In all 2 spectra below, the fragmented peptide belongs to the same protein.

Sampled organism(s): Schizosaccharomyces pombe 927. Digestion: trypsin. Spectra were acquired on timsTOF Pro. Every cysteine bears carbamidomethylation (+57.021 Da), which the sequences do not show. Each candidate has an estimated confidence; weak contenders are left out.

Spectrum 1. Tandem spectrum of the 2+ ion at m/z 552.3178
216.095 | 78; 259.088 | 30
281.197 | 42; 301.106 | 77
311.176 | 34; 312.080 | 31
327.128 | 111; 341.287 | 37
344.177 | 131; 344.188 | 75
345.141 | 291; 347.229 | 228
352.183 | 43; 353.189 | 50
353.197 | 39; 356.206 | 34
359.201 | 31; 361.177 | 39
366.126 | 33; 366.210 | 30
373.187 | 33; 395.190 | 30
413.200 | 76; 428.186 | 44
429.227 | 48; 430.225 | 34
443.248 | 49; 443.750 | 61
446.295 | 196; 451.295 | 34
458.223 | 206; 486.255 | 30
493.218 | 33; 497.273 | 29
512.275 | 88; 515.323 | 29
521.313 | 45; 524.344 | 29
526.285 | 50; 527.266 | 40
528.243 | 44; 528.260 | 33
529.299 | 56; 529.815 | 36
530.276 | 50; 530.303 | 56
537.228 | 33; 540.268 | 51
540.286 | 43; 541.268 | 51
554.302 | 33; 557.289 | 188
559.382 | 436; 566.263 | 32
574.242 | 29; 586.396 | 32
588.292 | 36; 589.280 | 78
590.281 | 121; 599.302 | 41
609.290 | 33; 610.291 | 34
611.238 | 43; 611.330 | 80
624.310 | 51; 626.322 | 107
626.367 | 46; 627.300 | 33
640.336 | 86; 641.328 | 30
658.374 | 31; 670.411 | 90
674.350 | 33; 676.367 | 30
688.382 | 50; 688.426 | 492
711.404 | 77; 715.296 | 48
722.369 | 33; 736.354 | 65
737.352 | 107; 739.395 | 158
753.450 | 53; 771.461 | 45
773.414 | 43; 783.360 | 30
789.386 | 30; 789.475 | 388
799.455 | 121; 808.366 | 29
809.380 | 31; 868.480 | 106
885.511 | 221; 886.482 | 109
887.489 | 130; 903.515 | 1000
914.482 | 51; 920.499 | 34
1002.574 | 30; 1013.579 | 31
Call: TVNTELVSLK [almost certain]
Peak assignments:
mz,ion
903.515,y8
688.426,y6
559.382,y5
789.475,y7
345.141,int. NTE
347.229,y3
885.511,y8-H2O
458.223,int. NTEL
446.295,y4
739.395,b7-H2O
327.128,int. NTE-H2O
886.482,y8-NH3
670.411,y6-H2O
640.336,b6-H2O
443.750,y8-NH3²⁺
443.248,y8-H2O²⁺
771.461,y7-H2O
1002.574,y9

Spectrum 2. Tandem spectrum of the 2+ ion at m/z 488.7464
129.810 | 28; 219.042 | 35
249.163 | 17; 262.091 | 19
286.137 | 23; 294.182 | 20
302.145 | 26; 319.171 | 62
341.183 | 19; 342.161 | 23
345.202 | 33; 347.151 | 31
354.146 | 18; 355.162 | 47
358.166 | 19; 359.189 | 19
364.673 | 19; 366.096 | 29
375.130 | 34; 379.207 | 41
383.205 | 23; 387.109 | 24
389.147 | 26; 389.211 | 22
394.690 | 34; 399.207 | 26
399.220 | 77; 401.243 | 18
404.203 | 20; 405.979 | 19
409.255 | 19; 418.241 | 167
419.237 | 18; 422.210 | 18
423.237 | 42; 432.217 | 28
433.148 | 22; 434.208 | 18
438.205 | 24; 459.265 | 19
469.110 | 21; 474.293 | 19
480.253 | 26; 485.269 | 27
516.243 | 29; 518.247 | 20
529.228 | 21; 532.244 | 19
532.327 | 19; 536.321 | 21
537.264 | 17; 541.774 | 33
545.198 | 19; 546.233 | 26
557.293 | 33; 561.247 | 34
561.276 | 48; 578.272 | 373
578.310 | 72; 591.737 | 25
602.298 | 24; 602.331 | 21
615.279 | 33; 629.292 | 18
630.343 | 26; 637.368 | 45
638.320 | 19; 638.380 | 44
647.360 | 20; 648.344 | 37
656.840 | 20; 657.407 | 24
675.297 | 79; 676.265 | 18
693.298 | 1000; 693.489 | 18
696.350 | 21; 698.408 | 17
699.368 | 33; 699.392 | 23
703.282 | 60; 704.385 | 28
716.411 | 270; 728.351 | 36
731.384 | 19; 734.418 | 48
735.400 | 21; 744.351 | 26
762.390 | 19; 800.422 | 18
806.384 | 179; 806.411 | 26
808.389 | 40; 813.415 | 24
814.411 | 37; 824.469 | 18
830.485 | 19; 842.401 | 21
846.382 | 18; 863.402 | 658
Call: LGIDCVSGR [almost certain]
Peak assignments:
mz,ion
693.298,y6
863.402,y8
578.272,y5
806.384,y7
418.241,y4
399.220,b4
319.171,y3
394.690,y7-H2O²⁺
375.130,int. DCV
561.247,y5-NH3
347.151,y6²⁺
389.147,int. IDC
302.145,y3-NH3
286.137,int. GID
676.265,y6-NH3
846.382,y8-NH3

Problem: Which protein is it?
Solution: Enoyl-[acyl-carrier-protein] reductase, mitochondrial (etr1, Q10488).

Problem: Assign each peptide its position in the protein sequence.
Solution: LGIDCVSGR (253-261), TVNTELVSLK (335-344).

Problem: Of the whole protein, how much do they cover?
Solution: Residues covered: 19; residues in the protein: 372; coverage: 5%.